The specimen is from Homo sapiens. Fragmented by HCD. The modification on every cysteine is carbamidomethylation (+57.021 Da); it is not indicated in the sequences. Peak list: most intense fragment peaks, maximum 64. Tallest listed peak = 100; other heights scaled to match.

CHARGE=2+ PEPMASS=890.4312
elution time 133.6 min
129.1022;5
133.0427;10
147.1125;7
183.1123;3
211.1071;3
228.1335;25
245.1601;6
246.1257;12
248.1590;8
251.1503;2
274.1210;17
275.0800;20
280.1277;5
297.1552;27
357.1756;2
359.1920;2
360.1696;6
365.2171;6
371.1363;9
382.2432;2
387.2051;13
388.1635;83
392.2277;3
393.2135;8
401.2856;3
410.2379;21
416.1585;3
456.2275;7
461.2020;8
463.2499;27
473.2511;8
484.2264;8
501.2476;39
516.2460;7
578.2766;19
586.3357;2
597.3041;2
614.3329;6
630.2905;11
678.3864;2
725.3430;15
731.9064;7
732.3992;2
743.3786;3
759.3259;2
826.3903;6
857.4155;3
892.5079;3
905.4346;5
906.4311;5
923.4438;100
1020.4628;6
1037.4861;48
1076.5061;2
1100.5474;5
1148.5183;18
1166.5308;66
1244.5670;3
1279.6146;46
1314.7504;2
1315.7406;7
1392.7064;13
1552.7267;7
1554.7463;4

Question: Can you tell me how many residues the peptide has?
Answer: 15 amino acid residues.

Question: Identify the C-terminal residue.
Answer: Lysine, symbol K.

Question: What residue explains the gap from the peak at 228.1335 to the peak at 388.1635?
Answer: Gap 160.0300: cysteine (C) with carbamidomethylation, residue mass 160.0306.

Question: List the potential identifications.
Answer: INCLIENPTFDSQTK (99%)

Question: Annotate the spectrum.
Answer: 923.4438 is y8, 388.1635 is b3, 1166.5308 is y10, 1037.4861 is y9, 1279.6146 is y11, 501.2476 is b4, 463.2499 is y4, 228.1335 is b2, 275.0800 is NC internal, 578.2766 is y5, 1148.5183 is y10-18, 274.1210 is CL internal, 725.3430 is y6, 387.2051 is CLI internal, 1392.7064 is y12, 246.1257 is CL-28 internal, 133.0427 is imm. C(cam), 371.1363 is b3-17, 484.2264 is b4-17, 473.2511 is a4, 461.2020 is PTFD internal, 248.1590 is y2, 147.1125 is y1, 516.2460 is CLIE internal, 1552.7267 is y13, 360.1696 is a3, 614.3329 is b5, 1020.4628 is y9-17, 826.3903 is y7, 129.1022 is y1-18, 906.4311 is y8-18 13C, 905.4346 is y8-18, 211.1071 is b2-17, 743.3786 is b6, 857.4155 is b7, 597.3041 is b5-17, 359.1920 is y3-17, 586.3357 is a5, 357.1756 is IEN internal

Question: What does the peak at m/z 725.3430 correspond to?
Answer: The peak at m/z 725.3430 is y6: the last 6 residues (FDSQTK), charge 1+.

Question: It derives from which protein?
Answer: DNA topoisomerase 2-beta (TOP2B, Q02880), residues 385 to 399.

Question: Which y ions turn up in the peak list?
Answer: y1, y2, y4, y5, y6, y7, y8, y9, y10, y11, y12 and y13.